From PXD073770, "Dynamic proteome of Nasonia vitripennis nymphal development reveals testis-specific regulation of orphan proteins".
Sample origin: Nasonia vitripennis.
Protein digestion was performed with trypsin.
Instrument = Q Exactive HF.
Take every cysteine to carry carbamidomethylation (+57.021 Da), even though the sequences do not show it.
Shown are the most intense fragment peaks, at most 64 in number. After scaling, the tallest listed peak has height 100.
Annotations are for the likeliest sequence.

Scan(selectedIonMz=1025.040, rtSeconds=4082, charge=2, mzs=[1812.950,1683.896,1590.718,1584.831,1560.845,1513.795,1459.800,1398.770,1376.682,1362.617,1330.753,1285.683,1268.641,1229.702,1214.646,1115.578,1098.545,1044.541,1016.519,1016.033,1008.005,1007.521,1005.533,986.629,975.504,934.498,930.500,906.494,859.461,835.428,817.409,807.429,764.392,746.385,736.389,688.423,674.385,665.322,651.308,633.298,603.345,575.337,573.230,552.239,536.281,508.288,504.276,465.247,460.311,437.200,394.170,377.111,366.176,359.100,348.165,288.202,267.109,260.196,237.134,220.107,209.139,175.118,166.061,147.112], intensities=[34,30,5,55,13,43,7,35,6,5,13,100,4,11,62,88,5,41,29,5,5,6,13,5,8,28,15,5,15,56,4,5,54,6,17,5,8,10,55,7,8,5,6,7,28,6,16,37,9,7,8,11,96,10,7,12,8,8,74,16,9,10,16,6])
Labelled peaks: y1 +R at 175.12, y2 +L at 288.20, y4 +SE at 504.28, y5 +V at 603.35, y6 +A at 674.39, y8 +NA at 859.46, y9 +A at 930.50, y10 +N at 1044.54, y11 +A at 1115.58, y12 +V at 1214.65, y13 +A at 1285.68, y14 +I at 1398.77, y15 +D at 1513.80, y16 +A at 1584.83, y17 +V at 1683.90, y18 +E at 1812.95, y19^2 +H at 975.50, b2 +VH at 237.13, b3 +E at 366.18, b4 +V at 465.25, b5 +A at 536.28, b6 +D at 651.31, b7 +I at 764.39, b8 +A at 835.43, b9 +V at 934.50, b10 +A at 1005.53, y11-17 at 1098.55, b3-18 at 348.17, b6-18 at 633.30, b7-18 at 746.39, a2 at 209.14, a5 at 508.29, a8 at 807.43, precursor-18^2 at 1016.03, precursor-17^2 at 1016.52, int HE at 267.11
Likeliest peptide: VHEVADIAVANANAAVSELR (confident)
Mods: none; Theoretical neutral mass: 2048.0651 Da; Explained intensity: 83%; Backbone bonds with an ion: 17 of 19; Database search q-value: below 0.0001; Precursor neutral mass: 2048.065 Da